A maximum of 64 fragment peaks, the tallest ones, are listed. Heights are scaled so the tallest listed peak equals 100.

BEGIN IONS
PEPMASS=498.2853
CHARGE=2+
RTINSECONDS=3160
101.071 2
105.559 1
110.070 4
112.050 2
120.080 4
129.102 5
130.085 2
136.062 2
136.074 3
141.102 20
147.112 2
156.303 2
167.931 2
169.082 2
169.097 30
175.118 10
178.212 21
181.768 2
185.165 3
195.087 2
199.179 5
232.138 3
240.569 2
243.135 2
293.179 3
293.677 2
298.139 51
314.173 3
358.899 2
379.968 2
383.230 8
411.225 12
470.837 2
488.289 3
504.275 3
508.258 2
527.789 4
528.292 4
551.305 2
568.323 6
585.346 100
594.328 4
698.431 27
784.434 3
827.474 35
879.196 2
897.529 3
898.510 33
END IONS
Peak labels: 175.118 = y1 +R | 488.289 = y3 +AK[GG] | 585.346 = y4 +P | 293.179 = y4^2+ | 698.431 = y5 +L | 827.474 = y6 +E | 898.510 = y7 +A | 169.097 = b2 +PA | 298.139 = b3 +E | 411.225 = b4 +L | 568.323 = y4-NH3 | 141.102 = a2 | 383.230 = a4 | 243.135 = int EL | 314.173 = int AEL
Candidates, best first:
  PAELPAK[GG]R - 0.99
Theoretical neutral mass: 994.5560 Da; Precursor mass error: +0.1 ppm; Intensity explained: 76%; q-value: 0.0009; Protein match: DNA-dependent protein kinase catalytic subunit (PRKDC, P78527); Position in protein: 2902-2909; Taxon: Homo sapiens; Observed mass: 994.556 Da; Residues whose order the peaks leave open: A6-K7

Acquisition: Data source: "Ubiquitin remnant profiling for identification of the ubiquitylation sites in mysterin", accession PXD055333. The origin of the sample is Homo sapiens. Experimental condition: strain: HEK293T; material: cells; genotype: mysterin RZ finger mutant (H4509A) overexpression; extract: K-ε-GG ubiquitin remnant peptide enrichment. Enzyme: trypsin. The instrument in this experiment was Orbitrap Fusion Lumos; ions were fragmented by HCD.